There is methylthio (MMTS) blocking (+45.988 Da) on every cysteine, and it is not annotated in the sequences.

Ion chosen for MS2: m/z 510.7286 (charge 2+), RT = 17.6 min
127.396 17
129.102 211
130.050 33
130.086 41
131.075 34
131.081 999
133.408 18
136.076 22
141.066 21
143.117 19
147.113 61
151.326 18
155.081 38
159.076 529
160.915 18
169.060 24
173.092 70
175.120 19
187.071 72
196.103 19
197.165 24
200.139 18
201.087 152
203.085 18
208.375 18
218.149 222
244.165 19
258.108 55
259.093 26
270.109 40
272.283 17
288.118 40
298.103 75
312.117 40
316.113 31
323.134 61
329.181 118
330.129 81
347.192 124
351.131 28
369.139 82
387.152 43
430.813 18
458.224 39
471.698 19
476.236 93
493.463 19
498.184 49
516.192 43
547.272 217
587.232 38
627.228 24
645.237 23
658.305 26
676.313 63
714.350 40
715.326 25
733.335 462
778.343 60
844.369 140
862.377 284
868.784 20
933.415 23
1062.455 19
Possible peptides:
* SAEGEAEEAK [confident, 99%]
Modifications: none | Elemental formula: C40H65N11O20 | Mass error: +1.9 ppm | Cleavages seen: 9 of 9 | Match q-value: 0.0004 | Precursor neutral mass: 1019.443 Da | Peptide ends: one end was not made by the enzyme | Order taken from the database: none
Peaks accounted for:
* 147.113 = y1
* 218.149 = y2
* 347.192 = y3
* 476.236 = y4
* 547.272 = y5
* 676.313 = y6
* 733.335 = y7
* 862.377 = y8
* 933.415 = y9
* 159.076 = b2
* 288.118 = b3
* 129.102 = y1-H2O
* 130.086 = y1-NH3
* 200.139 = y2-H2O
* 329.181 = y3-H2O
* 458.224 = y4-H2O
* 658.305 = y6-H2O
* 715.326 = y7-H2O
* 844.369 = y8-H2O
* 141.066 = b2-H2O
* 270.109 = b3-H2O
* 131.081 = a2
* 169.060 = int. EG-H2O
* 173.092 = int. AE-CO
* 187.071 = int. EG
* 201.087 = int. AE
* 258.108 = int. AEG
* 259.093 = int. EE
* 298.103 = int. EGE-H2O
* 312.117 = int. EAE-H2O
* 316.113 = int. EGE
* 330.129 = int. EAE
* 387.152 = int. AEGE

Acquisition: The specimen is from Marchantia polymorpha. Enzyme: trypsin. Peptides were fragmented with HCD and the spectra were recorded on Orbitrap Exploris 480.